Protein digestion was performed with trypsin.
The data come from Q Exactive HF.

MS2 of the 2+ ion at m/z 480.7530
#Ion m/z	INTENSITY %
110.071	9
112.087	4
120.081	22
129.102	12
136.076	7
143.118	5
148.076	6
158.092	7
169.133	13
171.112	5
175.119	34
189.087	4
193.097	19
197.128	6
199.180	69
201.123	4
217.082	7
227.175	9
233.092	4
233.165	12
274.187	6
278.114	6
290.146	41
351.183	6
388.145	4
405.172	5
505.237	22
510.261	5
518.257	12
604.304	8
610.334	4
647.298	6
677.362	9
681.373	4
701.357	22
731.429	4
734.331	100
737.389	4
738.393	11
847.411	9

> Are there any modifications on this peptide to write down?
The answer is no.

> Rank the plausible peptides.
LISELDDR [99%]

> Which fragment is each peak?
175.119 [y1 +R] | 290.146 [y2 +D] | 405.172 [y3 +D] | 518.257 [y4 +L] | 647.298 [y5 +E] | 734.331 [y6 +S] | 847.411 [y7 +I] | 227.175 [b2 +LI] | 158.092 [y1-NH3] | 388.145 [y3-NH3] | 199.180 [a2] | 189.087 [SE-CO internal] | 201.123 [IS internal] | 217.082 [SE internal] | 112.087 [immonium R-NH3]

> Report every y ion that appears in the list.
y1, y2, y3, y4, y5, y6 and y7.

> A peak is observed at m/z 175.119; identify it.
It is y1 at m/z 175.119: the last residue (R), charge 1+.

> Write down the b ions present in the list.
b2.

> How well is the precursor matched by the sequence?
From the calculated m/z, 480.7535, an error of -1.0 ppm follows.